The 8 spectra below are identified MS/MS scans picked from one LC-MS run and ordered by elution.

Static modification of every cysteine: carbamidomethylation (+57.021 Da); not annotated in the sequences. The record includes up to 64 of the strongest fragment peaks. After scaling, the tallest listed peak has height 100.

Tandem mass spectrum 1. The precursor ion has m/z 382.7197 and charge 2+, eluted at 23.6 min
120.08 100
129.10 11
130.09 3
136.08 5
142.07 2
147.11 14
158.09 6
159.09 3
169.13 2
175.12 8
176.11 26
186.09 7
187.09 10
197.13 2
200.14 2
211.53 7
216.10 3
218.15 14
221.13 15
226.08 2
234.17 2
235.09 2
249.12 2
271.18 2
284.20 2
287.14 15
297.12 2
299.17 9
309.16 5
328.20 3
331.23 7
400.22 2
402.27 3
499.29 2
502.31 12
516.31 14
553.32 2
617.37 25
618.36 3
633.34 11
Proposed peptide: FTNALAK (secure)
Modified residues: none
Precursor mass error: +2.6 ppm
Bonds covered: 6 of 6
Source protein: D-amino acid dehydrogenase (dadA, Q579E2)
Measured neutral mass: 763.425 Da
Peak labels: 147.11 (y1 +K) | 218.15 (y2 +A) | 331.23 (y3 +L) | 402.27 (y4 +A) | 516.31 (y5 +N) | 617.37 (y6 +T) | 249.12 (b2 +FT) | 129.10 (y1-H2O) | 130.09 (y1-NH3) | 200.14 (y2-H2O) | 499.29 (y5-NH3) | 221.13 (a2) | 158.09 (NA-CO internal) | 186.09 (NA internal) | 216.10 (TN internal) | 287.14 (TNA internal) | 299.17 (NAL internal) | 400.22 (TNAL internal) | 120.08 (imm. F)

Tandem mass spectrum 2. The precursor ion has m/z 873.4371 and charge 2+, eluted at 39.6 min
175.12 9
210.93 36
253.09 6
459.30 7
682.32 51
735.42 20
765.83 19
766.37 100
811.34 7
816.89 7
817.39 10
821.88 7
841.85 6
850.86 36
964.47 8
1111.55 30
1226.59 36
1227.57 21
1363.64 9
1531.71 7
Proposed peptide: ITPAHDFNDFEVGKR (secure)
Modified residues: none
Precursor mass error: +3.6 ppm
Bonds covered: 8 of 14
Source protein: Valine--tRNA ligase (valS, Q57DG5)
Measured neutral mass: 1744.860 Da
Peak labels: 175.12 (y1 +R) | 459.30 (y4 +VGK) | 735.42 (y6 +FE) | 1111.55 (y9 +FND) | 1226.59 (y10 +D) | 1363.64 (y11 +H) | 682.32 (y11++) | 766.37 (y13++ +PA) | 816.89 (y14++ +T) | 253.09 (HD internal) | 817.39 (y14++ isotope)

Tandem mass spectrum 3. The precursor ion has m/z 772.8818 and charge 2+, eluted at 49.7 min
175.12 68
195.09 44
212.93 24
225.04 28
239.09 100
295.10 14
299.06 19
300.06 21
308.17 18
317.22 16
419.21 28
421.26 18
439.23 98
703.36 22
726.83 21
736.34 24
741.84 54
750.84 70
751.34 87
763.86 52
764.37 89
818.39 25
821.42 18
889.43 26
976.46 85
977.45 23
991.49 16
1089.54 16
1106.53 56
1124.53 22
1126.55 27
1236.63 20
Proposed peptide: RFDCIISVDTYR (probable)
Modified residues: only the fixed ones
Precursor mass error: +2.4 ppm
Bonds covered: 4 of 11
Source protein: Dihydropteroate synthase (folP, Q57DA1)
Measured neutral mass: 1543.749 Da
Peak labels: 175.12 (y1 +R) | 439.23 (y3 +TY) | 1126.55 (y9) | 419.21 (b3 +RFD) | 991.49 (b8) | 1106.53 (b9 +D) | 764.37 (p-NH3++)

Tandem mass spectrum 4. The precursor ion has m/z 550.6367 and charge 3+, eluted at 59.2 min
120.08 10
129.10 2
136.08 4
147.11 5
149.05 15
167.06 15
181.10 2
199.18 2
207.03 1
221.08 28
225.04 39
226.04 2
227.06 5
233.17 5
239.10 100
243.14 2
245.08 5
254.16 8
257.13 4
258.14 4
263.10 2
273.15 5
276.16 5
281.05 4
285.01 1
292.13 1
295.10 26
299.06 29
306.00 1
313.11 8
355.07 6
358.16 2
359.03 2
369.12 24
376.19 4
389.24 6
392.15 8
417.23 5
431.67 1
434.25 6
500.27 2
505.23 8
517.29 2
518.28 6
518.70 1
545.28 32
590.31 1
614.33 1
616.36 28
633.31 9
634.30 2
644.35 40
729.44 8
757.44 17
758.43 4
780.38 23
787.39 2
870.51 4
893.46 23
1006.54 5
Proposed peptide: RPYQVILFDEIEK (secure)
Modified residues: none
Precursor mass error: +3.5 ppm
Bonds covered: 11 of 12
Source protein: Chaperone protein ClpB (clpB, Q57B27)
Measured neutral mass: 1648.888 Da
Peak labels: 147.11 (y1 +K) | 276.16 (y2 +E) | 389.24 (y3 +I) | 518.28 (y4 +E) | 633.31 (y5 +D) | 780.38 (y6 +F) | 893.46 (y7 +L) | 1006.54 (y8 +I) | 254.16 (b2 +RP) | 417.23 (b3 +Y) | 545.28 (b4 +Q) | 273.15 (b4++) | 644.35 (b5 +V) | 757.44 (b6 +I) | 870.51 (b7 +L) | 129.10 (y1-H2O) | 258.14 (y2-H2O) | 500.27 (y4-H2O) | 517.29 (a4) | 616.36 (a5) | 729.44 (a6) | 358.16 (DEI internal) | 376.19 (LFD internal) | 392.15 (FDE internal) | 505.23 (LFDE internal) | 120.08 (imm. F) | 136.08 (imm. Y)

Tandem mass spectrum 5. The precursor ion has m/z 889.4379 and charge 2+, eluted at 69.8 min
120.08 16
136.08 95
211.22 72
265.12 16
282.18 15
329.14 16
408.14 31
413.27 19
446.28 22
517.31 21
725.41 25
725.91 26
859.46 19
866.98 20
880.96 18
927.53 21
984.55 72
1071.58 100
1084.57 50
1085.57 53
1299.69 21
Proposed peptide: GEYEDLSGPAIEAWLK (probable)
Modified residues: none
Precursor mass error: +2.4 ppm
Bonds covered: 6 of 15
Source protein: Molybdopterin adenylyltransferase (BruAb2_0726, Q577Q2)
Measured neutral mass: 1776.861 Da
Peak labels: 446.28 (y3 +WLK) | 517.31 (y4 +A) | 927.53 (y8) | 984.55 (y9 +G) | 1071.58 (y10 +S) | 1299.69 (y12 +DL) | 282.18 (PAI internal) | 408.14 (YED internal) | 136.08 (imm. Y)

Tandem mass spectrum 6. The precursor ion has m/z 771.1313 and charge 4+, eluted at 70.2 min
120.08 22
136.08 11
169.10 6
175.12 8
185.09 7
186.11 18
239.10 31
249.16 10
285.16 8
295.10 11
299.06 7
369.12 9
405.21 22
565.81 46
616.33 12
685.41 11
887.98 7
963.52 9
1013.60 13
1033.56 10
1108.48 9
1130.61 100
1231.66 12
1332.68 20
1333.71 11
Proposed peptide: YLQLCAEDNMQVANVTTPANYFHILR (probable)
Modified residues: only the fixed ones
Precursor mass error: +3.7 ppm
Bonds covered: 7 of 25
Source protein: 2-oxoglutarate dehydrogenase E1 component (sucA, Q57AX5)
Measured neutral mass: 3080.496 Da
Peak labels: 175.12 (y1 +R) | 685.41 (y5) | 1033.56 (y8 +ANY) | 1130.61 (y9 +P) | 565.81 (y9++) | 1231.66 (y10 +T) | 616.33 (y10++) | 1332.68 (y11 +T) | 405.21 (b3 +YLQ) | 249.16 (a2) | 169.10 (PA internal) | 285.16 (VAN internal) | 120.08 (imm. F) | 136.08 (imm. Y)

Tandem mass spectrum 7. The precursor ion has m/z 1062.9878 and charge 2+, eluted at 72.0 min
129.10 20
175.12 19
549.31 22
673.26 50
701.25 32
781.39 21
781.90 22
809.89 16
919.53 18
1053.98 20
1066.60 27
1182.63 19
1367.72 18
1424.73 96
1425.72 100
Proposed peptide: FDDEGHGGEDFSGIINFLR (probable)
Modified residues: none
Precursor mass error: +2.9 ppm
Bonds covered: 8 of 18
Source protein: 3-hydroxyisobutyrate dehydrogenase (mmsB, Q57CI4)
Measured neutral mass: 2123.961 Da
Peak labels: 175.12 (y1 +R) | 549.31 (y4 +NFL) | 919.53 (y8) | 1066.60 (y9 +F) | 1367.72 (y12 +GED) | 1424.73 (y13 +G) | 781.39 (y14++ +H) | 809.89 (y15++ +G) | 701.25 (b6) | 673.26 (a6) | 1053.98 (p-H2O++)

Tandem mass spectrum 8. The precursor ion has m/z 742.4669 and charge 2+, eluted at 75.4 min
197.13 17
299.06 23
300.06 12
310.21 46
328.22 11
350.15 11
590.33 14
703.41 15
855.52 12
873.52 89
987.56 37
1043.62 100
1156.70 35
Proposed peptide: ITLIGIGLIGSSLAR (probable)
Modified residues: none
Precursor mass error: +4.0 ppm
Bonds covered: 5 of 14
Source protein: prephenate dehydrogenase (tyrC, Q57AR6)
Measured neutral mass: 1482.919 Da
Peak labels: 590.33 (y6) | 703.41 (y7 +I) | 873.52 (y9 +GL) | 1043.62 (y11 +GI) | 1156.70 (y12 +I) | 328.22 (b3 +ITL) | 197.13 (b2-H2O) | 310.21 (b3-H2O)

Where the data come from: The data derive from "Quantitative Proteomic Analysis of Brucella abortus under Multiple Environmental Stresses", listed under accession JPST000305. Origin (species): Brucella abortus. Sample details: strain: 104-M; material: cells. Proteins were proteolysed with trypsin. The instrument used was Q Exactive.